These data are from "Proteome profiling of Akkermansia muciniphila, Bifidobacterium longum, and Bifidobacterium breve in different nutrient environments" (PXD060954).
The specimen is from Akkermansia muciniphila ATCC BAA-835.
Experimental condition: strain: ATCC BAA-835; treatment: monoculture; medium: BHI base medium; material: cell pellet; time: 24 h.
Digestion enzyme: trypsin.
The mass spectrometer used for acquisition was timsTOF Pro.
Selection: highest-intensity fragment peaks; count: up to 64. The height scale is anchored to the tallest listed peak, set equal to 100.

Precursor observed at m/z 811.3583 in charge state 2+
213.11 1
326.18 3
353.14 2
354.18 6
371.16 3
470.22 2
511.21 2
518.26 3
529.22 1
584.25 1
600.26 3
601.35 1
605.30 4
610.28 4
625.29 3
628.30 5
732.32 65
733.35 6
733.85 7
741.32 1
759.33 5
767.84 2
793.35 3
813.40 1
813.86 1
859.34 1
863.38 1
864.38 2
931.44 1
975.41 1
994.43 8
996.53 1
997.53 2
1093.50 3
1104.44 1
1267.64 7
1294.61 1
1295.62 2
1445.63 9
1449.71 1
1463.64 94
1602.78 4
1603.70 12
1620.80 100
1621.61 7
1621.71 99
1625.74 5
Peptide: SAPDGTVMEESGTGQR
Match probability: 0.99
Formula: C63H104N20O28S
Precursor mass error: -1.8 ppm
Explained intensity: 63%
Cleavages seen: 8 of 15
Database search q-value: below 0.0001
Observed mass: 1620.702 Da
Order not shown by the fragments: P3-D4, G5-T6, G12-R16
Peak annotations: 353.14 -> b4-H2O, 371.16 -> b4, 511.21 -> b6-H2O, 518.26 -> y5, 529.22 -> b6, 605.30 -> y6, 610.28 -> b7-H2O, 628.30 -> b7, 732.32 -> y14 2+, 741.32 -> b8-H2O, 759.33 -> b8, 767.84 -> y15 2+, 863.38 -> y8, 994.43 -> y9, 1093.50 -> y10, 1104.44 -> b11, 1445.63 -> y14-H2O, 1463.64 -> y14, 1621.71 -> prec